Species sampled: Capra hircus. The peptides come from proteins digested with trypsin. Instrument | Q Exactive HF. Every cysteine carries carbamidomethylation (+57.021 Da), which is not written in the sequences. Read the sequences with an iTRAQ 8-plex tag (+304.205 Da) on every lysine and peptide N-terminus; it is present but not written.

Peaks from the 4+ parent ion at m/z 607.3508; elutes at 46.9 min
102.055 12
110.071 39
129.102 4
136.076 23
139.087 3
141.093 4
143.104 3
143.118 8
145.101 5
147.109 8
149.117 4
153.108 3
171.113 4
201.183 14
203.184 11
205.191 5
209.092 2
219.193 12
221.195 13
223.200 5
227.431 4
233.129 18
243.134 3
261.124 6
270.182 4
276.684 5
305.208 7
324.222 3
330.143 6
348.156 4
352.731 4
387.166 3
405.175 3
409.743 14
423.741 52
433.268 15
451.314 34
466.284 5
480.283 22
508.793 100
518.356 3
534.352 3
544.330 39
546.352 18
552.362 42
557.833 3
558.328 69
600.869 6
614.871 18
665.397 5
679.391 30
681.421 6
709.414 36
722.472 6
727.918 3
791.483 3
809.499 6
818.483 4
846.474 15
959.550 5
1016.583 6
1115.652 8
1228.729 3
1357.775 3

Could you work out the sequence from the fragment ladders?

The uncharged mass of the precursor at m/z 607.3508 (4+) is 2425.374 Da.

y series, reading in from the C-terminus, initial value water plus a proton (19.018):
y1 451.314: +432.296 = K(+304.21)
y2 552.362: +101.048 = T
y4 722.472: +170.110 = perhaps A + V, or G + L/I (order unknown)
y5 809.499: +87.027 = S
Final y -> MH+: 1616.88 = a stretch of undetermined residues

The b series is read from the N-terminus and starts from a proton (1.007):
b1 433.268: +432.261 = Q with the terminal +304.21
b2 546.352: +113.084 = L/I
b3 709.414: +163.062 = Y
b4 846.474: +137.060 = H
b5 959.550: +113.076 = L/I
b6 1016.583: +57.033 = G
b7 1115.652: +99.069 = V
b8 1228.729: +113.077 = L/I
b9 1357.775: +129.046 = E

Joining the ladders at b 1357.775 and y 809.499: 260.11 = perhaps L/I + M(+15.99), or P + Y (order unknown)

Result: QLYHLGVLE<gap 260.11>S<gap 170.110>TK, incomplete where a mass is shown. Leu and Ile weigh the same, so both are written L.

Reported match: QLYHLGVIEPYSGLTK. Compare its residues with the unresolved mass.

Gap 260.11 -> PY (260.116)
Gap 170.110 -> GL (170.106)
Calculated mass 2425.383 Da; observed 2425.374 Da.

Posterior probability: 0.99
Matched peaks: y1 (451.314); y2 (552.362); y2^2 (276.684); y4 (722.472); y5 (809.499); b1 (433.268); b2 (546.352); b3 (709.414); b4 (846.474); b4^2 (423.741); b5 (959.550); b5^2 (480.283); b6 (1016.583); b6^2 (508.793); b7 (1115.652); b7^2 (558.328); b8 (1228.729); b8^2 (614.871); b9 (1357.775); b9^2 (679.391); b10^2 (727.918); y2-H2O (534.352); y3-H2O^2 (324.222); y4-H2O^2 (352.731); y5-H2O (791.483); a2 (518.356); a3 (681.421); a4 (818.483); internal-LG-CO (143.118); internal-LG (171.113); internal-PY-CO (233.129); internal-IE (243.134); internal-PY (261.124); internal-LGV (270.182); internal-PYS-H2O (330.143); internal-PYS (348.156); internal-PYSG (405.175); imm. E (102.055); imm. H (110.071); imm. Y (136.076)